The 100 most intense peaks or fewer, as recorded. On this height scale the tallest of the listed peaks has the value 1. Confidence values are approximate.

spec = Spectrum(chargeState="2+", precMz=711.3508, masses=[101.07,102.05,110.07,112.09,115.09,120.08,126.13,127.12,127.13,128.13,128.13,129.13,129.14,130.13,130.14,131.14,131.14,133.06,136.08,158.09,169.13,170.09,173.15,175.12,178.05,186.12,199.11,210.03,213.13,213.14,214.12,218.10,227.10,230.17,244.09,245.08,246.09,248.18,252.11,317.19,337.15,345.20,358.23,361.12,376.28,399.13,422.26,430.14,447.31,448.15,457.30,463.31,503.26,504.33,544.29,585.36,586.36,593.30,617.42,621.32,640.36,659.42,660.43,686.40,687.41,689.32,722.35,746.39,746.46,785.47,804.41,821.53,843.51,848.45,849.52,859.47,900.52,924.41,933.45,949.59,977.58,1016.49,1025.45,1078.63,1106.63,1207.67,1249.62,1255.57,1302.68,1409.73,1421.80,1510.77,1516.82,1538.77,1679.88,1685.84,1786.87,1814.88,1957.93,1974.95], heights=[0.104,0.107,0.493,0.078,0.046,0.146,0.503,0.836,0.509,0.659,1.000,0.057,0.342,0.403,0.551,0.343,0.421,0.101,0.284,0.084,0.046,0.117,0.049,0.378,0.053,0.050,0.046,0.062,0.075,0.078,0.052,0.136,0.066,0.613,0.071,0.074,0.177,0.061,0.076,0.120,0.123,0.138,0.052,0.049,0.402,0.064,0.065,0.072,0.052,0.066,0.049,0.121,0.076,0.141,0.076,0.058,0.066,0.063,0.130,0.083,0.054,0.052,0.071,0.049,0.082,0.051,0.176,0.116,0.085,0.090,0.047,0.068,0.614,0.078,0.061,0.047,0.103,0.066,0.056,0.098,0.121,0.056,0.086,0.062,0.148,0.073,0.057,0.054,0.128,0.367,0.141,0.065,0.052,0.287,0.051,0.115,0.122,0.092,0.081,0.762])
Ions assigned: 376.28 y1, 504.33 y2, 617.42 y3, 746.46 y4, 843.51 y5, 422.26 y5^2+, 246.09 b2, 361.12 b3, 448.15 b4, 430.14 b4-H2O, 218.10 a2, 101.07 imm. Q, 102.05 imm. E, 230.17 cleaved tag, 126.13 reporter ion, 127.12 reporter ion, 127.13 reporter ion, 128.13 reporter ion, 128.13 reporter ion, 129.13 reporter ion, 129.14 reporter ion, 130.13 reporter ion, 130.14 reporter ion, 131.14 reporter ion, 131.14 reporter ion
Best hit: NMDSMPELQK(tmt) [high, 99%]
Elemental formula: C56[13C]4H101N14[15N]O20S2; Calculated mass: 1420.6893 Da; Mass error: -1.6 ppm; Protein match: Regulator of nonsense transcripts 1 (UPF1, Q92900); Location: 578-587; Protein's organism: Homo sapiens

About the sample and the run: The sample is from Homo sapiens. Sample conditions: material: esophageal biopsy; multiplexed: Barrett's esophagus, paired adjacent normal and non-Barrett's control biopsies. Enzyme: trypsin. The instrument was Q Exactive HF-X. These are deconvoluted peaks, so an ion of higher charge, the precursor included, can appear at its 1+ m/z.